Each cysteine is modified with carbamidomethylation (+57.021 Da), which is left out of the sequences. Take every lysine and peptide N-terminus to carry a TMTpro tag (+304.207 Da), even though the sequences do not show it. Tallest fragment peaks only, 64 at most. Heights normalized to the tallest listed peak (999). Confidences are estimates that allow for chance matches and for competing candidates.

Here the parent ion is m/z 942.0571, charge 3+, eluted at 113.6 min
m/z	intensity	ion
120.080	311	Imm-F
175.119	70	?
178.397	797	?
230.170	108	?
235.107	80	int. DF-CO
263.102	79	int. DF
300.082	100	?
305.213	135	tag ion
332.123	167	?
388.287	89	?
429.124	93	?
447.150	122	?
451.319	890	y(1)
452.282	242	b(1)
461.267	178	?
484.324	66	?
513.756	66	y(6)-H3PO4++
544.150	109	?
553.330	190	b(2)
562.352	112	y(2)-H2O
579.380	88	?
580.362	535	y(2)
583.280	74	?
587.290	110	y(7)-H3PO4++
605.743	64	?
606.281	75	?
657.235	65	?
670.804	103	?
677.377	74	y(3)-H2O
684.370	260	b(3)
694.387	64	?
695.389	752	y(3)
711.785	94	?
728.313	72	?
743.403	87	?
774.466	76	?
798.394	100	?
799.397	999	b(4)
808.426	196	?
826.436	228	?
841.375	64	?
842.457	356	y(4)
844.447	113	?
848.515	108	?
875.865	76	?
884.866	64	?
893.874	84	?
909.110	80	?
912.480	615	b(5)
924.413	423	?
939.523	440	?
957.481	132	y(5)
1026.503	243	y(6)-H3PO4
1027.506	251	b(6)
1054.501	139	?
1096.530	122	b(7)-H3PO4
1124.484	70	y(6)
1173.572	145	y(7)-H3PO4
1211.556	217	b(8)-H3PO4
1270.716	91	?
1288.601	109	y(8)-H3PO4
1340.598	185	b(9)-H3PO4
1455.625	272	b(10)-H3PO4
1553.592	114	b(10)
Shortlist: {"FTMDLDS[Phospho]DEDFS[Phospho]DFDEK": "99%"}
Modifications: phosphorylation on S7 and phosphorylation on S12
Formula: C104[13C]14H174N20[15N]4O49P2S
Precursor error: +3.0 ppm
Bond coverage: 13 of 16
From protein: DNA topoisomerase 2-alpha (TOP2A, P11388)
Neutral mass: 2823.149 Da
Order taken from the database: S7-D10

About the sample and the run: Sampled organism(s): Homo sapiens. The study examines the dependency of acute leukemia cells on noncanonical PI3Kγ signaling, including PAK1 as a substrate, and the effects of the PI3Kγ inhibitor eganelisib. These runs are two injections of one TMTpro-18plex multiplexed phosphopeptide-enriched sample, so the conditions are mixed within each run. Sample details: extract: phosphopeptide enrichment (Fe-NTA). Protease for the digest: trypsin. Instrument used: Orbitrap Fusion Lumos. Fragmentation used: HCD.